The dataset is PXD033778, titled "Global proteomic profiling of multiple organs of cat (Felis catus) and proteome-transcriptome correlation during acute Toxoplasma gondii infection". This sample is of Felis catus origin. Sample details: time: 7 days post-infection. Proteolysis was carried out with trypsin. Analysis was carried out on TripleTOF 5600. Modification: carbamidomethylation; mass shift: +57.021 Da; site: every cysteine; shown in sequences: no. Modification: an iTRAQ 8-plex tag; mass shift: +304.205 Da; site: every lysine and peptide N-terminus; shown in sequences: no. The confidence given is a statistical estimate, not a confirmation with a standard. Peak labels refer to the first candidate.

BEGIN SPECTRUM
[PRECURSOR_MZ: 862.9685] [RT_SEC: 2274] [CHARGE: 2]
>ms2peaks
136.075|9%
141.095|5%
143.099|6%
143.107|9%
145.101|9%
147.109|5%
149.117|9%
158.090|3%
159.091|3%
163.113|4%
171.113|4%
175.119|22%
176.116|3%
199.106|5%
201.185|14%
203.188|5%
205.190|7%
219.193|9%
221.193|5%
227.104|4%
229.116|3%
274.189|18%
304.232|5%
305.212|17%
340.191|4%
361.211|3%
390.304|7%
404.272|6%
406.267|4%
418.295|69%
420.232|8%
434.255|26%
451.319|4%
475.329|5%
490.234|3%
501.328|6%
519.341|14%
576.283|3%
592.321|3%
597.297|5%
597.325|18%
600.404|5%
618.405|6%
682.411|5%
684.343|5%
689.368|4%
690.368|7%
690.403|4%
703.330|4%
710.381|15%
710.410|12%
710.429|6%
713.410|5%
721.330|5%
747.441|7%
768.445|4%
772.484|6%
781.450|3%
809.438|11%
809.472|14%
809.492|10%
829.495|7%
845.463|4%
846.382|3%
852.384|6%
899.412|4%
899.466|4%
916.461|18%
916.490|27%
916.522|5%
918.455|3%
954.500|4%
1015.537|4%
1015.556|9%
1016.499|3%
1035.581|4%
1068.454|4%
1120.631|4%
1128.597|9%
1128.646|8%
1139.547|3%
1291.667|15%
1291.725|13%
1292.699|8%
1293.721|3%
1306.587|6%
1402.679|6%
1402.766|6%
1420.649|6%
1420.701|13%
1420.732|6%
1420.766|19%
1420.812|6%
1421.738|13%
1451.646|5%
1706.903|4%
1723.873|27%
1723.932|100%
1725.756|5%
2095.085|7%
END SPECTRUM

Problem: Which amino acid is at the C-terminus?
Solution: R (arginine).

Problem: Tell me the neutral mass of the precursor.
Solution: With 1.00728 as the proton mass, (m/z − 1.00728) × 2 = 1723.922 Da.

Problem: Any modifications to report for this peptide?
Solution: No, none.

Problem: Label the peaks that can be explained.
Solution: 434.255 b1, 175.119 y1, 916.461 y8, 274.189 y2, 597.325 b2, 305.212 whole tag, 1291.667 y11, 809.472 b4, 710.410 b3, 136.075 Imm-Y, 1128.646 y10, 690.368 y6, 682.411 a3, 1035.581 b6, 406.267 a1, 1015.537 y9, 158.090 y1-17

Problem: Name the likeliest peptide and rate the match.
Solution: EYLVPELSSEVR
Conf.: high
Alternative assignments: n/a

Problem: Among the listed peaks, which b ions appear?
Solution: b1, b2, b3, b4 and b6.

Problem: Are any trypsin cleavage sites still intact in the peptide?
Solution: No missed sites.